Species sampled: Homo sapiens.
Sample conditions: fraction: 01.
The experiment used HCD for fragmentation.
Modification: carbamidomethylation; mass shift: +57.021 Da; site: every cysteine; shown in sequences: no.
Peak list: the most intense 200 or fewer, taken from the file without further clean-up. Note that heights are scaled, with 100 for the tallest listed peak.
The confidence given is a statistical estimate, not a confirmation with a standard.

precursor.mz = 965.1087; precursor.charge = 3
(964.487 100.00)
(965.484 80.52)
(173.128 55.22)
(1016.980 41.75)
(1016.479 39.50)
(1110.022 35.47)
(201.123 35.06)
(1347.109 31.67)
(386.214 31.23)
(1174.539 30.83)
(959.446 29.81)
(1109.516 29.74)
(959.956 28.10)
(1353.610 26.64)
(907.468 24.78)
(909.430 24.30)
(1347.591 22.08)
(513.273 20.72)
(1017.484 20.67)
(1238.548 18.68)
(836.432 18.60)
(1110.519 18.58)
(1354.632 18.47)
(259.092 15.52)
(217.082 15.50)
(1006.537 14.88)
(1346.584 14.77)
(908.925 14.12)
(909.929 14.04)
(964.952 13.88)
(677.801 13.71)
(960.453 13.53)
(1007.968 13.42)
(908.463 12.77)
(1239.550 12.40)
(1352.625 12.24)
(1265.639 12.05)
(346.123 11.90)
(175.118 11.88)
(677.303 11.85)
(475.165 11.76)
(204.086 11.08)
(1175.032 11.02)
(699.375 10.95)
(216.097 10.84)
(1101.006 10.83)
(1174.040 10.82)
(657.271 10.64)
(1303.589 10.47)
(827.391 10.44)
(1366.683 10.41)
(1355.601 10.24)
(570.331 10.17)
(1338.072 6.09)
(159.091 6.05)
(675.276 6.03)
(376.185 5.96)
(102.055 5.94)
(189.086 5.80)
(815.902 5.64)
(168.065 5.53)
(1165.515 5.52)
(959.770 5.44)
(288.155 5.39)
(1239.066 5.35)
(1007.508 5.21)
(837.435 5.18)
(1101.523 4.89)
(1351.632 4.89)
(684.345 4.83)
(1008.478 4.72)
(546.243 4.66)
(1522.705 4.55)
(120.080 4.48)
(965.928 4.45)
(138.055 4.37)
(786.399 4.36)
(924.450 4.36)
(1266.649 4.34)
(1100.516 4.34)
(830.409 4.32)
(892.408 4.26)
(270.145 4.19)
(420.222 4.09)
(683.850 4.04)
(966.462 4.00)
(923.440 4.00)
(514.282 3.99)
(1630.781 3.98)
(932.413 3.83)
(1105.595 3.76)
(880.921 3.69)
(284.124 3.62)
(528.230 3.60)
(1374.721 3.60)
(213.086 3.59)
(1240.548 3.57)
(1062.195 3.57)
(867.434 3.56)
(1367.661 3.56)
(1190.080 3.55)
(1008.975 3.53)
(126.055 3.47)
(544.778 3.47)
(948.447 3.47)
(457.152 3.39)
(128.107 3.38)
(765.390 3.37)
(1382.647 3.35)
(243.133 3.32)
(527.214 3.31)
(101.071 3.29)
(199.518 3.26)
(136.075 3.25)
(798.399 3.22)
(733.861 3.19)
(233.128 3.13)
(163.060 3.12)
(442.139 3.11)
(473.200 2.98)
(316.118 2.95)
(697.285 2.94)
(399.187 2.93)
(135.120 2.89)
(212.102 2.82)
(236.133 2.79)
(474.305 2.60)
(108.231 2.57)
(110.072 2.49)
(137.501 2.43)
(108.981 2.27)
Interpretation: TVSEEEWNTGETYTCVVAHEALPNR picked at isotope +1 (0.90)
Modifications: only the fixed ones | Elemental formula: C123H186N34O45S | Backbone bonds with an ion: 20 of 24 | From protein: Immunoglobulin heavy constant mu (IGHM, P01871) | Residues: 399-423 | Species: Homo sapiens | Measured neutral mass: 2892.304 Da (M+1 peak)
Peaks accounted for: [(102.06, "imm. E"), (110.07, "imm. H"), (136.08, "imm. Y"), (159.09, "imm. W"), (173.13, "a2"), (175.12, "y1"), (189.09, "SE-CO internal"), (201.12, "b2"), (212.10, "PN internal"), (216.10, "NT internal"), (217.08, "SE internal"), (259.09, "EE internal"), (270.15, "b3-H2O"), (288.16, "b3"), (346.12, "SEE internal"), (386.21, "y3"), (399.19, "b4-H2O"), (475.17, "SEEE internal"), (528.23, "b5-H2O"), (546.24, "b5"), (570.33, "y5"), (657.27, "b6-H2O"), (675.28, "b6"), (683.85, "y12^2"), (699.38, "y6"), (765.39, "y13^2"), (815.90, "y14^2"), (836.43, "y7"), (837.44, "y7 iso1"), (907.47, "y8"), (908.46, "y8 iso1"), (908.93, "y16^2"), (909.43, "y16^2 iso1"), (909.93, "y16^2 iso2"), (959.45, "y17^2"), (959.96, "y17^2 iso1"), (960.45, "y17^2 iso2"), (1006.54, "y9"), (1007.97, "y18-NH3^2"), (1008.48, "y18-NH3^2 iso1"), (1008.98, "y18-NH3^2 iso2"), (1016.48, "y18^2"), (1016.98, "y18^2 iso1"), (1017.48, "y18^2 iso2"), (1100.52, "y19-H2O^2"), (1101.01, "y19-NH3^2"), (1105.60, "y10"), (1109.52, "y19^2"), (1110.02, "y19^2 iso1"), (1110.52, "y19^2 iso2"), (1165.52, "y20-NH3^2"), (1174.04, "y20^2"), (1174.54, "y20^2 iso1"), (1175.03, "y20^2 iso2"), (1238.55, "y21^2"), (1265.64, "y11"), (1266.65, "y11 iso1"), (1338.07, "y23-NH3^2"), (1346.58, "y23^2"), (1366.68, "y12"), (1630.78, "y14")]